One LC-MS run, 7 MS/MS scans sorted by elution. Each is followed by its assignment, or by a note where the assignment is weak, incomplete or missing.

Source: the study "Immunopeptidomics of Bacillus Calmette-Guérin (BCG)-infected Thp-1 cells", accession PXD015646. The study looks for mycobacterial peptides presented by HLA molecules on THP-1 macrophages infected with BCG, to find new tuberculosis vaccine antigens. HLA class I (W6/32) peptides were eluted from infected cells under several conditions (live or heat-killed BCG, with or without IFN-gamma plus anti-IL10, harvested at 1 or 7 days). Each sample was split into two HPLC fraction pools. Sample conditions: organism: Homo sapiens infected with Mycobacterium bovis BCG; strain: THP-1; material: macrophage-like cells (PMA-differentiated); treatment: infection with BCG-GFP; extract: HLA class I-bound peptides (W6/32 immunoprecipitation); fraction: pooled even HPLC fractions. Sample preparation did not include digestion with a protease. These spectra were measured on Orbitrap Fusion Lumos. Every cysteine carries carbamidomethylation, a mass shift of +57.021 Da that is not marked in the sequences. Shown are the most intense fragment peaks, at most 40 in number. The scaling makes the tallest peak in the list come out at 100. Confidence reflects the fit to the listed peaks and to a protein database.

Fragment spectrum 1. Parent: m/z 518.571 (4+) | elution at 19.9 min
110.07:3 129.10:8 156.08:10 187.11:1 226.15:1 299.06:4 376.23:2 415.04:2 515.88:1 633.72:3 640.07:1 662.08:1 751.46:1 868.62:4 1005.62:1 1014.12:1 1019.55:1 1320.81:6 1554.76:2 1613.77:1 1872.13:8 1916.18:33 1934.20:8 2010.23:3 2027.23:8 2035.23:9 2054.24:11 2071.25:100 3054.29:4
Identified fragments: 156.08 -> y(1)+ +H, 751.46 -> y(6)+, 376.23 -> y(6)++, 1872.13 -> y(15)+, 868.62 -> b(7)+, 1320.81 -> b(11)+, 1916.18 -> b(16)+, 2071.25 -> precursor+, 110.07 -> imm. H
Peptide matches:
1) AKKRKKKSYTTPKKNKH | 0.90
Mods: none
Matched intensity: 70%

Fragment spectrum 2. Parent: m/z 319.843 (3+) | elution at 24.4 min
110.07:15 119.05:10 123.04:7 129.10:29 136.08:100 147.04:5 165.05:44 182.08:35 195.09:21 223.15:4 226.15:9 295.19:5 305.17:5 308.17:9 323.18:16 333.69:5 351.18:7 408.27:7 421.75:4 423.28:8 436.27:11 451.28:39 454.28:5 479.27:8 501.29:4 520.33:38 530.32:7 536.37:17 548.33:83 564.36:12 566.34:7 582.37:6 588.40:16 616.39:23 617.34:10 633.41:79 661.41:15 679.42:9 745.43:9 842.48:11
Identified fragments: 182.08 -> y(1)+ +Y, 617.34 -> y(5)+, 745.43 -> y(6)+ +K, 842.48 -> y(7)+ +P, 421.75 -> y(7)++, 308.17 -> internal GHI, 323.18 -> internal KGH, 436.27 -> internal KGHI, 451.28 -> internal KKGH, 548.33 -> internal PKKGH, 661.41 -> internal PKKGHI, 110.07 -> imm. H, 136.08 -> imm. Y
Peptide matches:
1) DPKKGHIY | 0.98
Mods: none
Matched intensity: 47%

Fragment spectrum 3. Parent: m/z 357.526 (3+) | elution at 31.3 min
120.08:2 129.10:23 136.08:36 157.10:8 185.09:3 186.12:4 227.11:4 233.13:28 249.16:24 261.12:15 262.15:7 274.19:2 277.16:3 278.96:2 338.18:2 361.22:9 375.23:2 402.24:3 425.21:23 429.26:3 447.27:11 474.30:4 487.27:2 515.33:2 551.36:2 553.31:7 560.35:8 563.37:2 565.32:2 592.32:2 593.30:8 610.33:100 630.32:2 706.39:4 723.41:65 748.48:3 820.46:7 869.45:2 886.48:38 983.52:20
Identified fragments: 338.18 -> y(2)+ +RY, 425.21 -> y(3)+ +S, 553.31 -> y(4)+ +K, 277.16 -> y(4)++, 610.33 -> y(5)+ +G, 723.41 -> y(6)+ +I, 886.48 -> y(7)+ +Y, 983.52 -> y(8)+ +P, 185.09 -> b(2)+ +SP, 592.32 -> y(5)-H2O+, 593.30 -> y(5)-NH3+, 706.39 -> y(6)-NH3+, 869.45 -> y(7)-NH3+, 157.10 -> a(2)+, 186.12 -> internal GK, 233.13 -> internal PY-CO, 261.12 -> internal PY, 429.26 -> internal GKSR, 136.08 -> imm. Y
Peptide matches:
1) SPYIGKSRY | 0.99
Mods: none
Matched intensity: 75%

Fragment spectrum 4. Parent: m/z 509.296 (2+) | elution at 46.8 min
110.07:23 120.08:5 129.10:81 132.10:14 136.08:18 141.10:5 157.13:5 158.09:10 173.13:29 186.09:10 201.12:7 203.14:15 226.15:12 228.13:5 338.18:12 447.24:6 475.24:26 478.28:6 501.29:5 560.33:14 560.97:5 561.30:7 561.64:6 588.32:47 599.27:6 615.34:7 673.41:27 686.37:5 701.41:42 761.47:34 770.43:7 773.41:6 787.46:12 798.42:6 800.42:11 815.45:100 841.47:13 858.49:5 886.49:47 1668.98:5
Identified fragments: 132.10 -> y(1)+ +L, 203.14 -> y(2)+ +A, 201.12 -> b(2)+ +SL, 338.18 -> b(3)+ +H, 475.24 -> b(4)+ +H, 588.32 -> b(5)+ +L, 701.41 -> b(6)+ +I, 815.45 -> b(7)+ +N, 886.49 -> b(8)+ +A, 798.42 -> b(7)-NH3+, 173.13 -> a(2)+, 447.24 -> a(4)+, 560.33 -> a(5)+, 673.41 -> a(6)+, 787.46 -> a(7)+, 858.49 -> a(8)+, 158.09 -> internal NA-CO, 186.09 -> internal NA, 228.13 -> internal IN, 478.28 -> internal HLIN, 501.29 -> internal LHHL, 110.07 -> imm. H
Peptide matches:
1) SLHHLINAL | 0.99
Mods: none
Matched intensity: 66%

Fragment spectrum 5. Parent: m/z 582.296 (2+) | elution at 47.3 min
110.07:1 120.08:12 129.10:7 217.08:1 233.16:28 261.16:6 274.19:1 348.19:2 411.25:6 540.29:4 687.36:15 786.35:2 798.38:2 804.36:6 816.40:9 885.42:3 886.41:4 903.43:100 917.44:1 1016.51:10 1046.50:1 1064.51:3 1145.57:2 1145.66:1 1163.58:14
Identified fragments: 274.19 -> y(2)+ +RV, 411.25 -> y(3)+ +H, 540.29 -> y(4)+ +E, 687.36 -> y(5)+ +F, 816.40 -> y(6)+ +E, 903.43 -> y(7)+ +S, 1016.51 -> y(8)+ +I, 261.16 -> b(2)+ +FI, 348.19 -> b(3)+ +S, 1046.50 -> b(8)+, 798.38 -> y(6)-H2O+, 885.42 -> y(7)-H2O+, 886.41 -> y(7)-NH3+, 233.16 -> a(2)+, 1163.58 -> precursor+, 217.08 -> internal SE, 110.07 -> imm. H, 120.08 -> imm. F
Peptide matches:
1) FISEFEHRV | 0.99
Mods: none
Matched intensity: 91%

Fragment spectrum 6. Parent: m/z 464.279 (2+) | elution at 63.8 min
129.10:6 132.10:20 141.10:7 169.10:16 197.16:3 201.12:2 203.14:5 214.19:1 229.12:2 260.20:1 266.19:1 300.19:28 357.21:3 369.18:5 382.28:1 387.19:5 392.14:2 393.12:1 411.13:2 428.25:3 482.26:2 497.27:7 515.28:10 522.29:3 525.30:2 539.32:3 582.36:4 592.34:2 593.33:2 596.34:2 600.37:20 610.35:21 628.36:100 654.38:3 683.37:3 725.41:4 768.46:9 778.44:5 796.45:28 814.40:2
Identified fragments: 132.10 -> y(1)+ +L, 203.14 -> y(2)+ +A, 300.19 -> y(3)+ +P, 428.25 -> b(4)+, 515.28 -> b(5)+ +S, 628.36 -> b(6)+ +I, 725.41 -> b(7)+ +P, 796.45 -> b(8)+ +A, 497.27 -> b(5)-H2O+, 610.35 -> b(6)-H2O+, 778.44 -> b(8)-H2O+, 214.19 -> a(2)+, 600.37 -> a(6)+, 768.46 -> a(8)+, 141.10 -> internal PA-CO, 169.10 -> internal PA, 201.12 -> internal SI, 387.19 -> internal ADSI
Peptide matches:
1) LKADSIPAL | 0.50
2) KISEGLPAL | 0.20
3) TTKPSLPAI | 0.15

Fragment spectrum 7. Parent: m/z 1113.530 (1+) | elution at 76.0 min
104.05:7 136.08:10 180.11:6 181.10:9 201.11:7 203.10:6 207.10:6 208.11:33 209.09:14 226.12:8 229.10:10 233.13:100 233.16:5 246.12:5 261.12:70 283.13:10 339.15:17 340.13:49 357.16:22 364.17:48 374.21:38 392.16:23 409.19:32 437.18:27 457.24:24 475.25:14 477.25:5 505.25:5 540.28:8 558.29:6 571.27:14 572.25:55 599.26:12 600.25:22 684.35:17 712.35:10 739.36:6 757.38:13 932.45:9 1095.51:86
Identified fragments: 283.13 -> y(2)+ +TY, 757.38 -> y(6)+, 226.12 -> b(2)+ +QP, 357.16 -> b(3)+ +M, 932.45 -> b(8)+, 739.36 -> y(6)-H2O+, 437.18 -> b(4)-NH3+, 599.26 -> b(5)-H2O+, 600.25 -> b(5)-NH3+, 712.35 -> b(6)-H2O+, 1095.51 -> precursor-H2O+, 374.21 -> internal PYL, 392.16 -> internal MPY, 475.25 -> internal PYLT, 505.25 -> internal MPYL, 104.05 -> imm. M, 136.08 -> imm. Y
Peptide matches:
1) QPMPYLTTY | 0.99
Mods: none
Matched intensity: 37%